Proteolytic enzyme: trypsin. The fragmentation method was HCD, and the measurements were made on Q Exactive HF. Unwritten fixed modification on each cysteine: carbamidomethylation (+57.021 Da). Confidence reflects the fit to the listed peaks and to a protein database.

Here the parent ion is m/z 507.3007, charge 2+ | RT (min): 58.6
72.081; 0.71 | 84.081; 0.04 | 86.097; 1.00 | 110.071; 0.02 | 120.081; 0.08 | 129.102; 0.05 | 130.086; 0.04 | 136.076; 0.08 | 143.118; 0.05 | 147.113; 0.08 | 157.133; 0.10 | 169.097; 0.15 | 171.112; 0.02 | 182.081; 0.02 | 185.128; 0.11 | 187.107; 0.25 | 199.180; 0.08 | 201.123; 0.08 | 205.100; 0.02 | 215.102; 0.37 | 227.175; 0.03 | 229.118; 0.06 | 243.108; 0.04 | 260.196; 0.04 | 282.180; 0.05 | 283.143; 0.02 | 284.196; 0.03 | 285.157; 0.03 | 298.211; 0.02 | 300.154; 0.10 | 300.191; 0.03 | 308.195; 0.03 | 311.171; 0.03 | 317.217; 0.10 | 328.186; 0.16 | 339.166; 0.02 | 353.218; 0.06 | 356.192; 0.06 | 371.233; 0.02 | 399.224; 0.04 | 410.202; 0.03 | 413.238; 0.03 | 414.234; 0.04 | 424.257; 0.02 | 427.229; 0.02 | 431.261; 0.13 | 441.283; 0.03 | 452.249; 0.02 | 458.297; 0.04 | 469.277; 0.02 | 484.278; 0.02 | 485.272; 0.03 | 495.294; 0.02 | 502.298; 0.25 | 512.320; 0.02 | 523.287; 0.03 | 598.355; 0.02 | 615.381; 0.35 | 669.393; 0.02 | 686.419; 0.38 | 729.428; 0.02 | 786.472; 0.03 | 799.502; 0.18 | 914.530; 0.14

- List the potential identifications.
  1) VDLALANGLK	very strong

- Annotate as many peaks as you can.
  imm(L/I) at 86.097, imm(V) at 72.081, y7+ at 686.419, b2+ at 215.102, y6+ at 615.381, y5+ at 502.298, a2+ at 187.107, y8+ at 799.502, b3+ at 328.186, y9+ at 914.530, y4+ at 431.261, internal LA at 185.128, y3+ at 317.217, internal DLA at 300.154, internal LA-CO at 157.133, internal DL-CO at 201.123, y1+ at 147.113, internal DL at 229.118, internal LANG at 356.192, y1-H2O+ at 129.102, internal GL-CO at 143.118, internal ANG at 243.108, y4-NH3+ at 414.234, imm(K-NH3) at 84.081, b4+ at 399.224, y1-NH3+ at 130.086, y2+ at 260.196, a3+ at 300.191, y6++ at 308.195, internal NGL at 285.157, internal DLAL at 413.238, y5-NH3+ at 485.272, internal GL at 171.112, y7-NH3+ at 669.393, y6-NH3+ at 598.355, internal LAL at 298.211

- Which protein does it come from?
  Triosephosphate isomerase (tpiA_2, D8DVS6), residues 114 to 123.

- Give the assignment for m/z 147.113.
  The ion y1+ gives the peak at m/z 147.113; it corresponds to the last residue (K), charge 1+.

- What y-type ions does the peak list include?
  y1, y2, y3, y4, y5, y6, y7, y8 and y9.